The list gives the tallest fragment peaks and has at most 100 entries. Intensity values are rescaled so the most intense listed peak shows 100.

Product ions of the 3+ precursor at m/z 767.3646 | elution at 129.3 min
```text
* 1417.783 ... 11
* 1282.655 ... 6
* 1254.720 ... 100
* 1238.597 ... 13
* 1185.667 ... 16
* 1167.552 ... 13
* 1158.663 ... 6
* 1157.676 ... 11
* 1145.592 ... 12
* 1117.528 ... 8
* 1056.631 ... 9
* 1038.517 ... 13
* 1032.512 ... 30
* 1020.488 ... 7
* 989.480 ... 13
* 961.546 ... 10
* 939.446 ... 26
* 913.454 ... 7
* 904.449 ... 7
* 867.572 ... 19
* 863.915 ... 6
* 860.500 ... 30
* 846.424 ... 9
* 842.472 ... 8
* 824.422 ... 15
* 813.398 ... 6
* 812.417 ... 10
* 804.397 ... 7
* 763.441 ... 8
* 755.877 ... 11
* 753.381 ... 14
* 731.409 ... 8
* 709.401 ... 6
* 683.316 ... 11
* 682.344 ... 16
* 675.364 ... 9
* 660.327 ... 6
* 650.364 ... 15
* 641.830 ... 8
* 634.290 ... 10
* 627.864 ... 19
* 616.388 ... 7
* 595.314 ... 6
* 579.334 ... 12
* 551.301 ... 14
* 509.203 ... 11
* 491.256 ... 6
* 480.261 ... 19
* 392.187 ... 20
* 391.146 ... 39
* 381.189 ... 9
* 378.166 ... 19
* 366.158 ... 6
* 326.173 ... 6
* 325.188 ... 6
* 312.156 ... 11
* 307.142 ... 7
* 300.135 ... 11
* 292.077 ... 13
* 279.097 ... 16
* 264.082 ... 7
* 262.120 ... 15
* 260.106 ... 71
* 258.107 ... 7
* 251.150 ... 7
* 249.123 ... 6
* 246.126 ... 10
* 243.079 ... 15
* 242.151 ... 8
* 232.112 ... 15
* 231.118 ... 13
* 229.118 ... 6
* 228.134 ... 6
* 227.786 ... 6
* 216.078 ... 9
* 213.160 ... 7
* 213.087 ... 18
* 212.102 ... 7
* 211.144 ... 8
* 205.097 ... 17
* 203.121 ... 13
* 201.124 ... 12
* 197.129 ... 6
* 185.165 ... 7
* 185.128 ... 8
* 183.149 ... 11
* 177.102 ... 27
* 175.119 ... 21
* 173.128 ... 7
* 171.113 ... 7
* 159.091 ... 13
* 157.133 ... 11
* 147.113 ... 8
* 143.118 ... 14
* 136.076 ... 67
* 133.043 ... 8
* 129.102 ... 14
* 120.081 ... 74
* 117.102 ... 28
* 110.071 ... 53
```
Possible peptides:
- YPDVVTDPMHIWDDIITNR - fairly confident
Chemical formula: C103H154N26O32S
Monoisotopic mass: 2299.0943 Da
Mass error: -9.7 ppm
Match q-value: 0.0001
Organism: Mus musculus
Neutral mass: 2299.072 Da
Stretches of unproven order: Y1-P2, D3-V4, P8-M9, I15-N18
Fragment matches: y1 at 175.119, y5 at 616.388, y6 at 731.409, y7 at 846.424, y8 at 1032.512, y9 at 1145.592, y10 at 1282.655, y10 2+ at 641.830, y12 2+ at 755.877, y13 2+ at 813.398, y14 2+ at 863.915, y15 2+ at 913.454, y17 2+ at 1020.488, y13-H2O 2+ at 804.397, y15-H2O 2+ at 904.449, immonium H at 110.071, immonium Y at 136.076, immonium W at 159.091

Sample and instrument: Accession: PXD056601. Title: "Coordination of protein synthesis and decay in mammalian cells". Sample source (organism): Mus musculus. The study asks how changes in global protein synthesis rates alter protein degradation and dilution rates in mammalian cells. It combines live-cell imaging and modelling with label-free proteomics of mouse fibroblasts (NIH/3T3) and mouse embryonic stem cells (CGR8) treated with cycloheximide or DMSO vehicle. Proteins were cut into peptides with trypsin. Fragmentation was carried out by HCD, with Orbitrap Exploris 480 as the instrument.